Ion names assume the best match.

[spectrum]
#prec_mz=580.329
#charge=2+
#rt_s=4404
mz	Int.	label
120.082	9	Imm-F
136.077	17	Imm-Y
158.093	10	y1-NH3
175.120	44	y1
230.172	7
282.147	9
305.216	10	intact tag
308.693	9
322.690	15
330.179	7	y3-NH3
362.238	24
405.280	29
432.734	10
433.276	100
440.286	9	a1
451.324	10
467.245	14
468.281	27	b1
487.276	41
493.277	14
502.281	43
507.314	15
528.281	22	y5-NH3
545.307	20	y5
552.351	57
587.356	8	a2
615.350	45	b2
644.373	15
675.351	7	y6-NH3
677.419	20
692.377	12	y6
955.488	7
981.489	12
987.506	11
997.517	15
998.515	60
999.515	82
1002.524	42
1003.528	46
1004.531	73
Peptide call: [TMTpro]-YFPTTAR
Probability: 95%
Modified residues: a TMTpro tag on the N-terminus
Elemental formula: C48[13C]7H83N11[15N]2O14
Matched intensity: 24%
Neutral mass: 1158.643 Da

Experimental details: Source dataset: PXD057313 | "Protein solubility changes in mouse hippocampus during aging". Organism(s): Mus musculus. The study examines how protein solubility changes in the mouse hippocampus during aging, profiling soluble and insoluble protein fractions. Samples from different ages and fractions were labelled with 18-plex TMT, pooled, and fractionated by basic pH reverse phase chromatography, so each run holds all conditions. Recorded for this sample: run type: fraction series; material: hippocampus; fraction: 1. Digestion of the proteins employed trypsin. The instrument was Orbitrap Exploris 480, and the fragmentation method was HCD.